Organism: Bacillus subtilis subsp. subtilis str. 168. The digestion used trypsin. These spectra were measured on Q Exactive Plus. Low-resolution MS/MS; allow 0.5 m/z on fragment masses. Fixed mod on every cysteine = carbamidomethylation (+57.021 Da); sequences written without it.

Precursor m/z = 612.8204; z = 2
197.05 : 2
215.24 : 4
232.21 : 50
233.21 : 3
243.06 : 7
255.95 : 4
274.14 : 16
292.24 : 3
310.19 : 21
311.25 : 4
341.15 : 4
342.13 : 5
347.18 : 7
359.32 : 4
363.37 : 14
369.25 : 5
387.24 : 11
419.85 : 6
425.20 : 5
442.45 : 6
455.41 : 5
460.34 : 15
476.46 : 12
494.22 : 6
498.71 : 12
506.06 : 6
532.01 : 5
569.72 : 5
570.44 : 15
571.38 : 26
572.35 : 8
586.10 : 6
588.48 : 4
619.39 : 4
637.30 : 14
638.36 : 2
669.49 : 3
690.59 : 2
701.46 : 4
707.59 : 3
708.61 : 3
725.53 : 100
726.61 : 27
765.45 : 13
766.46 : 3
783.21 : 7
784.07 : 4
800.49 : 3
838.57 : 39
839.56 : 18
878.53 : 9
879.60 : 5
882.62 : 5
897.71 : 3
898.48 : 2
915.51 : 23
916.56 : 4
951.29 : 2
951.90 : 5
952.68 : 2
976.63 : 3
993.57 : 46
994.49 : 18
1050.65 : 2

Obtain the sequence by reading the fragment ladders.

Precursor record: m/z 612.8204 | charge 2+ | neutral mass 1223.626 Da.

y series, read from the C-terminus, beginning at water plus a proton (19.018):
y2 232.21: +213.19 = possibly G + R, or N + V
y3 347.18: +114.97 = D
y4 460.34: +113.16 = L/I
y5 588.48: +128.14 = K/Q
y6 725.53: +137.05 = H
y7 838.57: +113.04 = L/I
From the final y ion to the full peptide (MH+): 386.06 = unidentified residues

The b ladder begins at 1.007 (a proton) and is read from the N-terminus:
b(n) 274.14: +273.13 = possibly C(+57.02) + L/I, or S + W
b(n) 387.24: +113.10 = L/I
b(n) 637.30: +250.06 = possibly H + L/I, or S + Y
b(n) 765.45: +128.15 = K/Q
b(n) 878.53: +113.08 = L/I
b(n) 993.57: +115.04 = D
b(n) 1050.65: +57.08 = G
Last b -> MH+ - H2O (whole peptide): 155.97 = R

Combined: <gap 273.13>LLH(K/Q)LDGR. These steps give only the mass of each gap. Each L may be isoleucine.

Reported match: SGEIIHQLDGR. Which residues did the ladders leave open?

273.13 = SGE (calculated 273.096)
Total: 1223.626 Da calculated, 1223.626 Da from the precursor.

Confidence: very strong, 99%
Annotated peaks:
- y2-NH3, 215.24
- y2, 232.21
- b3, 274.14
- y3, 347.18
- a4, 359.32
- y6²⁺, 363.37
- b4-H2O, 369.25
- b4, 387.24
- y7²⁺, 419.85
- y4, 460.34
- y8²⁺, 476.46
- y5-H2O, 570.44
- y5-NH3, 571.38
- y5-NH3 M+1, 572.35
- y5, 588.48
- b6-H2O, 619.39
- b6, 637.30
- b6 M+1, 638.36
- y6, 725.53
- y6 M+1, 726.61
- b7, 765.45
- b7 M+1, 766.46
- y7, 838.57
- y7 M+1, 839.56
- b8, 878.53
- b8 M+1, 879.60
- b9-NH3, 976.63
- b9, 993.57
- b9 M+1, 994.49
- b10, 1050.65